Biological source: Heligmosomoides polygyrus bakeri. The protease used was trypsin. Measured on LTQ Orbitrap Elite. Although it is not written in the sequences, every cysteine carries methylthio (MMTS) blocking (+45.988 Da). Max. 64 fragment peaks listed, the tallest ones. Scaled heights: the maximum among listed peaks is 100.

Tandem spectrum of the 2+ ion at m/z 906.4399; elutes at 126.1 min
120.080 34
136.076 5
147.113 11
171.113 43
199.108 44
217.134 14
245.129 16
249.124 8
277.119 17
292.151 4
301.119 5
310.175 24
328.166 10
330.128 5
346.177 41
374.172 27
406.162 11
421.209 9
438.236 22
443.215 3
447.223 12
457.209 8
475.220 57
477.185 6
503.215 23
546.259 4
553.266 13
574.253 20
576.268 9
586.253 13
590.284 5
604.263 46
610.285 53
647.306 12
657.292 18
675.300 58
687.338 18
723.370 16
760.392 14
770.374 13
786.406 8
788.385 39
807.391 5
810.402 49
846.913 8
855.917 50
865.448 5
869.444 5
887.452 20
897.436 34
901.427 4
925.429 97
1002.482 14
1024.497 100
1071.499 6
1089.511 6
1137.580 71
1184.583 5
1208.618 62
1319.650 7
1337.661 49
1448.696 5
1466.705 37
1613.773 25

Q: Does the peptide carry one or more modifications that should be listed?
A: No, none to report.

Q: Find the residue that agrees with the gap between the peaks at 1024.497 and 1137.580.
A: Spacing 113.083 -> leucine or isoleucine (L/I), residue mass 113.084.

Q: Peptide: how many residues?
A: 16 residues in total.

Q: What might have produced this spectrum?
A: TPFEEALVDSIGDQYK (confident)

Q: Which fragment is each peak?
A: y1 +K 147.113; y2 +Y 310.175; y3 +Q 438.236; y4 +D 553.266; y5 +G 610.285; y6 +I 723.370; y7 +S 810.402; y8 +D 925.429; y9 +V 1024.497; y10 +L 1137.580; y11 +A 1208.618; y12 +E 1337.661; y13 +E 1466.705; y14 +F 1613.773; y14++ 807.391; y15++ +P 855.917; b2 +TP 199.108; b3 +F 346.177; b4 +E 475.220; b5 +E 604.263; b6 +A 675.300; b7 +L 788.385; b8 +V 887.452; b9 +D 1002.482; b10 +S 1089.511; y3-NH3 421.209; y12-H2O 1319.650; y13-H2O 1448.696; y15-H2O++ 846.913; b3-H2O 328.166; b4-H2O 457.209; b5-H2O 586.253; b6-H2O 657.292; b7-H2O 770.374; b8-H2O 869.444; b10-H2O 1071.499; b11-H2O 1184.583; a2 171.113; a4 447.223; a5 576.268; a6 647.306; a7 760.392; prec-H2O++ 897.436; int. PF-CO 217.134; int. PF 245.129; int. FE-CO 249.124; int. FE 277.119; int. EEA 330.128; int. PFE 374.172; int. FEE 406.162; int. EEAL 443.215; int. PFEE 503.215; int. PFEEA 574.253; int. PFEEAL 687.338; Imm-F 120.080; Imm-Y 136.076